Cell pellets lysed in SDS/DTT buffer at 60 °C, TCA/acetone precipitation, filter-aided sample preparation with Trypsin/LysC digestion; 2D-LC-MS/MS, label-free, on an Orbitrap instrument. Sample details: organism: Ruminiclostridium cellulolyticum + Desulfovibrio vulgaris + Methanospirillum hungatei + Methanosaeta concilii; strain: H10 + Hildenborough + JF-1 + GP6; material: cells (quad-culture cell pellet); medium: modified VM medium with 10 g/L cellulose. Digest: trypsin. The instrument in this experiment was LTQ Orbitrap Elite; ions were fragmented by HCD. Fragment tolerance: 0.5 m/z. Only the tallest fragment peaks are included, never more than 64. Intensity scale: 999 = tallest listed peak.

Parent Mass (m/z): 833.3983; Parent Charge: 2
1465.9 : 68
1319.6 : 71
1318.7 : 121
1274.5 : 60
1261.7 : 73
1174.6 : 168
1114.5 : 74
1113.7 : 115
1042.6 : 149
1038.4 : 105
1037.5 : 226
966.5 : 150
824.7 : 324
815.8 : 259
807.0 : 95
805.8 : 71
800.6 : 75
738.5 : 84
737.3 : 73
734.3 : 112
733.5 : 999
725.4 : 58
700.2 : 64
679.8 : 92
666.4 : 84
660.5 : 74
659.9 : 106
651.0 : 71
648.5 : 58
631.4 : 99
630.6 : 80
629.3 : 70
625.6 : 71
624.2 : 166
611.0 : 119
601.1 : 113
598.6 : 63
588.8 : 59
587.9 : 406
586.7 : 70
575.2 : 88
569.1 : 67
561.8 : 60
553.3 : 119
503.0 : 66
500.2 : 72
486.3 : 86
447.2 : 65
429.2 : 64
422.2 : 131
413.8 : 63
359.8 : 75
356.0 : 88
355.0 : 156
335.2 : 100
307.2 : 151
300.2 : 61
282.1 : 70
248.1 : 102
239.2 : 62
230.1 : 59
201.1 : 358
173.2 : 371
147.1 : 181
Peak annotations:
147.1 y1+
248.1 y2+
335.2 y3+
422.2 y4+
553.3 y5+
624.2 y6+
737.3 y7+
966.5 y9+
1037.5 y10+
1174.6 y11+
587.9 y11++
1261.7 y12+
631.4 y12++
1318.7 y13+
659.9 y13++
733.5 y14++
201.1 b2+
629.3 b6+
700.2 b7+
1042.6 b10+
666.4 b13++
230.1 y2-H2O+
173.2 a2+
824.7 parent-H2O++
1038.4 y10+ M+1
1319.6 y13+ M+1
Ranked matches:
* TVFGSHADNLAMSSTK	confident
Elemental formula: C70H112N20O25S
Precursor mass error: -0.5 ppm
Bond coverage: 13 of 15
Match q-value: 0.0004
Source protein: 3-oxoacyl-[acyl-carrier-protein] synthase 2 (Ccel_0686, B8I7Q9)
Species: Ruminiclostridium cellulolyticum
Residues whose order the peaks leave open: T1-V2, D8-N9